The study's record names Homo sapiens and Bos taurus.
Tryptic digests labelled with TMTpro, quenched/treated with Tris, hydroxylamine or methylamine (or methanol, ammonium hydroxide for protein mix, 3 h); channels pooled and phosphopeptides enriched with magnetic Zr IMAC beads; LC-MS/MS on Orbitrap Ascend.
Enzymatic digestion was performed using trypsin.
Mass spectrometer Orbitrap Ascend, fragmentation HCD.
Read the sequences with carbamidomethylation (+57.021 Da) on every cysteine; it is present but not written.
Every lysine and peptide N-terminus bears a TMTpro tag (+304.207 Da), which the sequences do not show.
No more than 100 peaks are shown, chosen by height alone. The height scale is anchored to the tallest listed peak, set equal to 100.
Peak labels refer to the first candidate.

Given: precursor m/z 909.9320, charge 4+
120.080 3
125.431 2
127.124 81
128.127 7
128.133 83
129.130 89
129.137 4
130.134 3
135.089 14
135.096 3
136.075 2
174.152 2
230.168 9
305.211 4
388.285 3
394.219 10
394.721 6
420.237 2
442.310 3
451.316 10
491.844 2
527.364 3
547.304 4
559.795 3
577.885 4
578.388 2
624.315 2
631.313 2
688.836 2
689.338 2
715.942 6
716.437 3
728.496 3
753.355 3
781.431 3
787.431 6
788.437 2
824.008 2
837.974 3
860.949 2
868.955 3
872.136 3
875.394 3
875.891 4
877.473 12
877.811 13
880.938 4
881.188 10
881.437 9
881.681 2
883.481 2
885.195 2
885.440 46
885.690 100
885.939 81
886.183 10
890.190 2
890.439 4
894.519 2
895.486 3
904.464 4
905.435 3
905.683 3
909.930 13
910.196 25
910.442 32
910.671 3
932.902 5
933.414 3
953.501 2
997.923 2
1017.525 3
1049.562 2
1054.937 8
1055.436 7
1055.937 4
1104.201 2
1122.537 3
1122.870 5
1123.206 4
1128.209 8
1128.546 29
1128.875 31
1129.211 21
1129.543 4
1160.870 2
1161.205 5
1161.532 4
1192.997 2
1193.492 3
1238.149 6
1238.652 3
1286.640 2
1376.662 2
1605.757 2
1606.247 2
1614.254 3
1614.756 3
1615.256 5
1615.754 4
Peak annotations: 120.08 imm F, 127.12 tag reporter, 128.13 tag reporter, 128.13 tag reporter, 129.13 tag reporter, 129.14 tag reporter, 130.13 tag reporter, 136.08 imm Y, 305.21 whole tag, 394.22 b4++, 394.72 b4++ 13C, 442.31 y2++, 451.32 y1, 491.84 y3++, 527.36 y4++, 559.80 b7-H3PO4++, 577.89 y5++, 578.39 y5++ 13C, 624.32 b8-H3PO4++, 688.84 b9-H3PO4++, 689.34 b9-H3PO4++ 13C, 715.94 y7++, 753.36 b10-H3PO4++, 787.43 b4, 788.44 b4 13C, 837.97 y9++, 875.39 b12-H3PO4++, 875.89 b12-H3PO4++ 13C, 885.44 parent-H3PO4++++, 885.69 parent-H3PO4++++ 13C, 885.94 parent-H3PO4++++ 13C2, 886.18 parent-H3PO4++++ 13C3, 895.49 y10++, 905.44 parent-H2O++++, 905.68 parent-NH3++++, 909.93 parent++++, 932.90 b13-H3PO4++, 1017.53 y12++, 1049.56 b6, 1054.94 b15-H3PO4++, 1055.44 b15-H3PO4++ 13C, 1055.94 b15-H3PO4++ 13C2, 1193.00 b17-H3PO4++, 1193.49 b17-H3PO4++ 13C, 1376.66 b9-H3PO4
Ranked matches:
- NRPDYVS[+79.9663]EEEEDDEDFETAVKK (prob. 99%)
Formula: C135[13C]21H242N31[15N]6O59P
Theoretical neutral mass: 3635.7338 Da
Precursor error: -9.6 ppm
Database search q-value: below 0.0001
Source protein: E3 SUMO-protein ligase RanBP2 (RANBP2, P49792)
Protein's organism: Homo sapiens
Observed mass: 3635.699 Da
Residues whose order the peaks leave open: N1-D4, Y5-V6, S7-E10, E11-D12, E14-D15, F16-E17